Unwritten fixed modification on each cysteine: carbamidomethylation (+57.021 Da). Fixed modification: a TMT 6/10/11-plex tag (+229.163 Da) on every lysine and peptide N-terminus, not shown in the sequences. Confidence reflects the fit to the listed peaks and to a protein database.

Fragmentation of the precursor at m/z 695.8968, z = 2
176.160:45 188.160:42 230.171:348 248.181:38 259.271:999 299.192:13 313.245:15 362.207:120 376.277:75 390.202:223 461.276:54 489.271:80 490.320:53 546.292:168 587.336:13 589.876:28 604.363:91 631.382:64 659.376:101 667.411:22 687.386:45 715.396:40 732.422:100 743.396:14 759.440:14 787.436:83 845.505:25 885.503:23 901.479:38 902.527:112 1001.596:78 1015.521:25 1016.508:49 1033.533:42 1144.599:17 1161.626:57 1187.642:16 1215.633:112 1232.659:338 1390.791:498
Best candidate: CVGIQNNK (confidence 99%)
Mods: only the fixed ones
Chemical formula: C53[13C]8H105N15[15N]2O17S
Calculated monoisotopic mass: 1389.7804 Da
Share of listed intensity explained: 57%
Taxon: Bacillus subtilis
Observed mass: 1389.779 Da
Ion assignments: 230.171 = whole tag, 362.207 = a1, 376.277 = y1, 390.202 = b1, 461.276 = a2, 489.271 = b2, 490.320 = y2, 546.292 = b3, 587.336 = y3-NH3, 604.363 = y3, 631.382 = a4, 659.376 = b4, 687.386 = prec-NH3 2+, 715.396 = y4-NH3, 732.422 = y4, 759.440 = a5, 787.436 = b5, 845.505 = y5, 885.503 = y6-NH3, 901.479 = b6, 902.527 = y6, 1001.596 = y7, 1015.521 = b7, 1390.791 = prec

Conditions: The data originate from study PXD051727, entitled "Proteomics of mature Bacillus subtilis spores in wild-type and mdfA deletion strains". The sample was taken from Bacillus subtilis PY79. Digestion of the proteins employed trypsin. For these measurements the instrument was Orbitrap Fusion.